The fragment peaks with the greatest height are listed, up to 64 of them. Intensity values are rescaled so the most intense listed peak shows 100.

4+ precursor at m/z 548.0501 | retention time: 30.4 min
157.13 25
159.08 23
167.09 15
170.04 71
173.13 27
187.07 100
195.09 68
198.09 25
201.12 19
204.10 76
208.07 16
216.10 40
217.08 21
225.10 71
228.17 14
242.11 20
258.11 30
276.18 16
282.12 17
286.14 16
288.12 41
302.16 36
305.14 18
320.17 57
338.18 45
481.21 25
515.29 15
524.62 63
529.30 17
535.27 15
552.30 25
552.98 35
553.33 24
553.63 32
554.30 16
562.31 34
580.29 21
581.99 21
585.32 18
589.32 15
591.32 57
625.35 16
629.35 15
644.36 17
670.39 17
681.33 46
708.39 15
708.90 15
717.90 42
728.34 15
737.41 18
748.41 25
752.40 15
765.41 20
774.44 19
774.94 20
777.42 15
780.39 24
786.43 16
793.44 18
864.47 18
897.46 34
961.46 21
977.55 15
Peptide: LSHGSAQVKGHGKKVADALTNA (probable)
Theoretical neutral mass: 2188.1713 Da; Precursor error: +0.0 ppm; Explained intensity: 42%; Cleavages seen: 11 of 21; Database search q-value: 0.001; Source protein: Hemoglobin subunit alpha (HBA1, P69905); Location: 49-70; Species: Homo sapiens; Neutral mass: 2188.171 Da; Order taken from the database: L1-S2, G4-Q7, K9-G12, V15-A16, D17-A18, N21-A22
Annotated peaks:
157.13 25 unknown
159.08 23 unknown
167.09 15 unknown
170.04 71 unknown
173.13 27 a2
187.07 100 y2-NH3
195.09 68 unknown
198.09 25 GSA-H2O internal
201.12 19 b2
204.10 76 y2
208.07 16 unknown
216.10 40 GSA internal
217.08 21 unknown
225.10 71 unknown
228.17 14 unknown
242.11 20 unknown
258.11 30 ADA internal
276.18 16 unknown
282.12 17 SHG internal
286.14 16 VAD internal
288.12 41 y3-NH3
302.16 36 unknown
305.14 18 y3
320.17 57 b3-H2O
338.18 45 b3
481.21 25 unknown
515.29 15 unknown
524.62 63 unknown
529.30 17 b16 3+
535.27 15 b6-H2O
552.30 25 unknown
552.98 35 unknown
553.33 24 unknown
553.63 32 unknown
554.30 16 unknown
562.31 34 unknown
580.29 21 b12 2+
581.99 21 unknown
585.32 18 unknown
589.32 15 unknown
591.32 57 b18 3+
625.35 16 unknown
629.35 15 unknown
644.36 17 b13 2+
670.39 17 unknown
681.33 46 b7
708.39 15 b14 2+
708.90 15 b14 2+ isotope
717.90 42 unknown
728.34 15 unknown
737.41 18 unknown
748.41 25 unknown
752.40 15 a8
765.41 20 unknown
774.44 19 unknown
774.94 20 unknown
777.42 15 unknown
780.39 24 b8
786.43 16 unknown
793.44 18 b16 2+
864.47 18 unknown
897.46 34 unknown
961.46 21 unknown
977.55 15 unknown

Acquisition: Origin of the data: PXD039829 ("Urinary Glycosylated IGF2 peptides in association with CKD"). Organism of origin: Homo sapiens. The sample: material: urine; method: CE-MS/MS, Orbitrap Velos, positive mode, HCD. Prep note: protease digestion skipped.